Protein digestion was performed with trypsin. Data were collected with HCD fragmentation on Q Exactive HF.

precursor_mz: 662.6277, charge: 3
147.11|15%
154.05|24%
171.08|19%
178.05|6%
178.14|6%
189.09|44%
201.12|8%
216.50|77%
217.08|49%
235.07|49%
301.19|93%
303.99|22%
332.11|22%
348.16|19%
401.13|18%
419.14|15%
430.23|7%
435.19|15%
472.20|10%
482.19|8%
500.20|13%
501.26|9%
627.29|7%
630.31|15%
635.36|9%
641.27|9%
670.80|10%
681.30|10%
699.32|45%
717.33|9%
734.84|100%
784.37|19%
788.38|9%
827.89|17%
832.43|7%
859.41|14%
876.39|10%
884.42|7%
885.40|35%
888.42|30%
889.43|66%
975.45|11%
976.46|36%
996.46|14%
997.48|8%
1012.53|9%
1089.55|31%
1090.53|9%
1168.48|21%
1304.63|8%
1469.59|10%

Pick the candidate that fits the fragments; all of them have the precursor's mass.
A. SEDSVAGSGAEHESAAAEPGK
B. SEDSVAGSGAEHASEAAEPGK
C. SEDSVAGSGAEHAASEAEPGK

Pick C, SEDSVAGSGAEHAASEAEPGK. How many b and y ions does each candidate match? 16 for A, 17 for B and 19 for C.

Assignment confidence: very high
Matched peaks:
147.11	y1
301.19	y3
430.23	y4
501.26	y5
630.31	y6
717.33	y7
788.38	y8
859.41	y9
996.46	y10
627.29	y13 2+
670.80	y14 2+
699.32	y15 2+
734.84	y16 2+
784.37	y17 2+
827.89	y18 2+
885.40	y19 2+
217.08	b2
332.11	b3
419.14	b4
876.39	y19-H2O 2+
401.13	b4-H2O
500.20	b5-H2O
189.09	a2